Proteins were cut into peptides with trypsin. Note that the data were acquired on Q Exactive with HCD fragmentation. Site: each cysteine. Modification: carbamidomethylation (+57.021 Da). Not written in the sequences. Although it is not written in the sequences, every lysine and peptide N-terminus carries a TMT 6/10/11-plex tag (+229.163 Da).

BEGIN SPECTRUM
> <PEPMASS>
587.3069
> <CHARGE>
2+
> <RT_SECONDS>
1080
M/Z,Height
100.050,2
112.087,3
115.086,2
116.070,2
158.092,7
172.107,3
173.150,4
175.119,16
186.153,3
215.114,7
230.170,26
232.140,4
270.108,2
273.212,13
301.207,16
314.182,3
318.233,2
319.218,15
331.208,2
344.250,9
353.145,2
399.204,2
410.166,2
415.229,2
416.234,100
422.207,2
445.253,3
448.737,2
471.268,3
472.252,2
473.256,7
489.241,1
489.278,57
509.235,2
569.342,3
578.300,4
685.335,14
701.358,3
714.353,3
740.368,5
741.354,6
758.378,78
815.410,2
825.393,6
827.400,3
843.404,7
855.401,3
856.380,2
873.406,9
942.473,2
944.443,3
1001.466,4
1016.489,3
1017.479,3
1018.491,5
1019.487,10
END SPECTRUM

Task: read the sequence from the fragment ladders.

A neutral mass of 1172.599 Da follows from the precursor at m/z 587.3069 with charge 2+.

y series | from C-terminus | start H2O + H+ (19.018):
y1 175.119: +156.101 = R
y2 232.140: +57.021 = G
y3 331.208: +99.068 = V
y5 489.278: +158.070 = a mass that would fit A + S, or G + T
y7 701.358: +212.080 = a mass that would fit D + P
y8 758.378: +57.020 = G
y9 873.406: +115.028 = perhaps D
Last y -> MH+ (whole peptide): 300.20 = A with the terminal +229.16

b ions: N-terminus first, starting mass one proton (1.007):
b1 301.207: +300.200 = A with the terminal +229.16
b2 416.234: +115.027 = perhaps D
b3 473.256: +57.022 = G
b5 685.335: +212.079 = a mass that would fit D + P
b7 843.404: +158.069 = a mass that would fit A + S, or G + T
b8 942.473: +99.069 = V
Last b -> MH+ - H2O (whole peptide): 213.12 = a mass that would fit G + R, or N + V

Combined: A<gap 115.027>G<gap 212.079><gap 158.069>VGR. These steps give only the mass of each gap.

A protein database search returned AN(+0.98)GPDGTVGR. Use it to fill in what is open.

N(+0.98) weighs 115.027, for the gap of 115.027.
PD weighs 212.080, for the gap of 212.079.
GT weighs 158.069, for the gap of 158.069.
The whole peptide comes to 1172.599 Da, against 1172.599 measured.

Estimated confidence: 0.99
Explained peaks:
y1 +R: 175.119
y2 +G: 232.140
y3 +V: 331.208
y5 +GT: 489.278
y7 +PD: 701.358
y8 +G: 758.378
y9 +N(+0.98): 873.406
b1 +A: 301.207
b2 +N(+0.98): 416.234
b3 +G: 473.256
b5 +PD: 685.335
b7 +GT: 843.404
b8 +V: 942.473
y1-NH3: 158.092
y2-NH3: 215.114
y3-NH3: 314.182
y4-NH3: 415.229
y5-H2O: 471.268
y5-NH3: 472.252
y8-H2O: 740.368
y8-NH3: 741.354
y9-H2O: 855.401
y9-NH3: 856.380
b2-NH3: 399.204
b7-H2O: 825.393
a1: 273.212
a7: 815.410
prec-H2O^2: 578.300
internal N(+0.98)GP: 270.108
immonium R-NH3: 112.087
tag ion: 230.170